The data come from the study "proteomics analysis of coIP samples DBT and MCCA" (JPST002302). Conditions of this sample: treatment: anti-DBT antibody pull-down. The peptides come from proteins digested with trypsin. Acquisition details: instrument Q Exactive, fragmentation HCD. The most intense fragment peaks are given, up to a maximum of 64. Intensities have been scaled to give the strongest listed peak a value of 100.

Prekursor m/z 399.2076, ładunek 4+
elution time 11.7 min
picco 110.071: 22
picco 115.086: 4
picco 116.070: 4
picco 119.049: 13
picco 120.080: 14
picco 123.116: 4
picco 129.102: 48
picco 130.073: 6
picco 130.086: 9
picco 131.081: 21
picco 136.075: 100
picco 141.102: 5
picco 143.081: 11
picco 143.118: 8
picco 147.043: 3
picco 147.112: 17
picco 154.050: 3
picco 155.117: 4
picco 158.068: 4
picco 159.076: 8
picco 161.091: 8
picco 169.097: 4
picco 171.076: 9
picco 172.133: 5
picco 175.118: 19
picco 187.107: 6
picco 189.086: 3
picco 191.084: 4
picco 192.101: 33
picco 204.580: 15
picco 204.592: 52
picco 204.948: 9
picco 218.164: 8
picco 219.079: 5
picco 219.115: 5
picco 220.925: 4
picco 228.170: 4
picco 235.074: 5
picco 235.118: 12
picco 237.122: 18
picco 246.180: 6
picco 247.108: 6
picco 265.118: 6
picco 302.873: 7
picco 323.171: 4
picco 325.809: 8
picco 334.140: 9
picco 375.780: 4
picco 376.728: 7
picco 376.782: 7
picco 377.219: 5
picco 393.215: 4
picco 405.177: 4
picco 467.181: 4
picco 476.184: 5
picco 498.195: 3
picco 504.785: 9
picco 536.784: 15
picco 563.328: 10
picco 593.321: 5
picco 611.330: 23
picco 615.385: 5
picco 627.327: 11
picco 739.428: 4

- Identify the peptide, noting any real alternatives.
  YTSAVSM[Oxidation]VKPHMVK
Match probability: 99%

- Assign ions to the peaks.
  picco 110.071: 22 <immonium H>
picco 115.086: 4 <none>
picco 116.070: 4 <none>
picco 119.049: 13 <none>
picco 120.080: 14 <none>
picco 123.116: 4 <none>
picco 129.102: 48 <y1-H2O>
picco 130.073: 6 <none>
picco 130.086: 9 <y1-NH3>
picco 131.081: 21 <none>
picco 136.075: 100 <immonium Y>
picco 141.102: 5 <none>
picco 143.081: 11 <none>
picco 143.118: 8 <none>
picco 147.043: 3 <none>
picco 147.112: 17 <y1>
picco 154.050: 3 <none>
picco 155.117: 4 <none>
picco 158.068: 4 <none>
picco 159.076: 8 <none>
picco 161.091: 8 <none>
picco 169.097: 4 <none>
picco 171.076: 9 <none>
picco 172.133: 5 <none>
picco 175.118: 19 <none>
picco 187.107: 6 <none>
picco 189.086: 3 <none>
picco 191.084: 4 <none>
picco 192.101: 33 <none>
picco 204.580: 15 <none>
picco 204.592: 52 <none>
picco 204.948: 9 <none>
picco 218.164: 8 <none>
picco 219.079: 5 <none>
picco 219.115: 5 <none>
picco 220.925: 4 <none>
picco 228.170: 4 <y2-H2O>
picco 235.074: 5 <none>
picco 235.118: 12 <none>
picco 237.122: 18 <a2>
picco 246.180: 6 <y2>
picco 247.108: 6 <b2-H2O>
picco 265.118: 6 <b2>
picco 302.873: 7 <none>
picco 323.171: 4 <none>
picco 325.809: 8 <none>
picco 334.140: 9 <b3-H2O>
picco 375.780: 4 <none>
picco 376.728: 7 <none>
picco 376.782: 7 <none>
picco 377.219: 5 <y3>
picco 393.215: 4 <none>
picco 405.177: 4 <b4-H2O>
picco 467.181: 4 <none>
picco 476.184: 5 <none>
picco 498.195: 3 <none>
picco 504.785: 9 <y9-CH4SO 2+>
picco 536.784: 15 <y9 2+>
picco 563.328: 10 <none>
picco 593.321: 5 <none>
picco 611.330: 23 <y5>
picco 615.385: 5 <none>
picco 627.327: 11 <none>
picco 739.428: 4 <y6>

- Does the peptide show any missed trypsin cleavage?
  Missed cleavages: none.

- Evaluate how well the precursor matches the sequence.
  The m/z calculates to 399.2086, so the error is -2.6 ppm.